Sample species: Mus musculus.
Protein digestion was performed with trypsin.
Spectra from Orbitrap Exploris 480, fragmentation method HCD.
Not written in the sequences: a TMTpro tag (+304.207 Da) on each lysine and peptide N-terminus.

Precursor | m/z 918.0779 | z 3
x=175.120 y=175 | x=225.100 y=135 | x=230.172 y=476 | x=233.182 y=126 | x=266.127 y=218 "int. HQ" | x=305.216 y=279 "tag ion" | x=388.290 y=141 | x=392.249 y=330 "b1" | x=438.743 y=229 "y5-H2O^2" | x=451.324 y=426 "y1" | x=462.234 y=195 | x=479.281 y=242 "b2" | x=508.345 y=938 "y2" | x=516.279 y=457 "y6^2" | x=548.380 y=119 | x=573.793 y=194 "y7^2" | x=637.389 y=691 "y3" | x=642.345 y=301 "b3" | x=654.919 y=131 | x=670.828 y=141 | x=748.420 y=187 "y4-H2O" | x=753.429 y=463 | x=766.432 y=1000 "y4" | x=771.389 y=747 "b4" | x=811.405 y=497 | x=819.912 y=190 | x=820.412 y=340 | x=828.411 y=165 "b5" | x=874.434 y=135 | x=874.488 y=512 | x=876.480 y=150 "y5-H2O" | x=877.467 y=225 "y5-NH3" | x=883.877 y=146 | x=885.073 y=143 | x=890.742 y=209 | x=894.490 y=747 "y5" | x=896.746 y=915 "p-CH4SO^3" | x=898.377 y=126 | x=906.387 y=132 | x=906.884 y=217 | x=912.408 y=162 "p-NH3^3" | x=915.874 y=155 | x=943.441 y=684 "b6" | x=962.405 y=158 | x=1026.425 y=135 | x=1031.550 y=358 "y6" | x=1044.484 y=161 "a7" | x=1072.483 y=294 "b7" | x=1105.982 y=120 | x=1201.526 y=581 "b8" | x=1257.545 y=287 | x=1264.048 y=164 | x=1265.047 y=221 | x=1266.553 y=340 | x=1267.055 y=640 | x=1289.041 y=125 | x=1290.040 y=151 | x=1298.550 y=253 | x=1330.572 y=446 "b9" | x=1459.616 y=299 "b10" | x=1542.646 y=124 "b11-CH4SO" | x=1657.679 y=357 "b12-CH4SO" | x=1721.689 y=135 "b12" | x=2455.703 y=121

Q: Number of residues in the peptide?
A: Its length is 18 residues.

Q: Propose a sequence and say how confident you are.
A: {"SSYEGDEEEEM[Oxidation]DHQEEGK": "99%"}

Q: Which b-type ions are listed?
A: b1, b2, b3, b4, b5, b6, b7, b8, b9, b10 and b12.